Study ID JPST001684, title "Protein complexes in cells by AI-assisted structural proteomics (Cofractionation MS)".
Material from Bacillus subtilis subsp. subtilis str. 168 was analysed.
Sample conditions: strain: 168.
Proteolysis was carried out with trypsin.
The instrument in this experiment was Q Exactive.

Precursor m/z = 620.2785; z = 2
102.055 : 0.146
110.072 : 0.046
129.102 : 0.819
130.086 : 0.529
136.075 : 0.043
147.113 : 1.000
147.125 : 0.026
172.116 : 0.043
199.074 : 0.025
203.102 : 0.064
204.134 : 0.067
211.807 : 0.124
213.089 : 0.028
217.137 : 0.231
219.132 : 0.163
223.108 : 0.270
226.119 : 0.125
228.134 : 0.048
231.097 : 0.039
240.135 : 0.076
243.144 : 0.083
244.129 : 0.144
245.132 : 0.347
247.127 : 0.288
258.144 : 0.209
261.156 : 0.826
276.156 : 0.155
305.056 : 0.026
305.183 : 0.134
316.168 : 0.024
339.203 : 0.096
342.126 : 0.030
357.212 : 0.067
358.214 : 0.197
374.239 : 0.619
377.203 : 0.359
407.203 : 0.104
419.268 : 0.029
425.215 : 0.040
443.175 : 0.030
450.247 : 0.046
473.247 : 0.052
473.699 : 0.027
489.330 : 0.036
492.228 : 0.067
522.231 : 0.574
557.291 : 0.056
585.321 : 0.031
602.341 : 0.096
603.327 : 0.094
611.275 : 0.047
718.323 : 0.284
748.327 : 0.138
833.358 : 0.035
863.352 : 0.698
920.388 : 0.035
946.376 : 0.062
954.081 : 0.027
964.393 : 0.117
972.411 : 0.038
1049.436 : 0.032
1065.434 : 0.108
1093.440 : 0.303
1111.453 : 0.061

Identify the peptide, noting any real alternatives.
- SYRDPEDTEK (very strong)

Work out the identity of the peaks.
y1 = 147.113; y2 = 276.156; y3 = 377.203; y4 = 492.228; y6 = 718.323; y7 = 833.358; b3 = 407.203; b4 = 522.231; b6 = 748.327; b7 = 863.352; b8 = 964.393; b9 = 1093.440; y1-H2O = 129.102; y1-NH3 = 130.086; y2-H2O = 258.144; b8-H2O^2 = 473.699; a2 = 223.108; precursor-H2O^2 = 611.275; int TE-CO = 203.102; int DP = 213.089; int TE = 231.097; int DPE = 342.126; int PEDT = 443.175; imm. E = 102.055; imm. Y = 136.075

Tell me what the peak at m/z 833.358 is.
That's y7 at m/z 833.358, in other words the last 7 residues (DPEDTEK), charge 1+.

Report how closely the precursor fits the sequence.
Calculation gives m/z 620.2780, hence an error of +0.8 ppm.

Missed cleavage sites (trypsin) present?
After R3; 1 in total.

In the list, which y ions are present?
y1, y2, y3, y4, y6 and y7.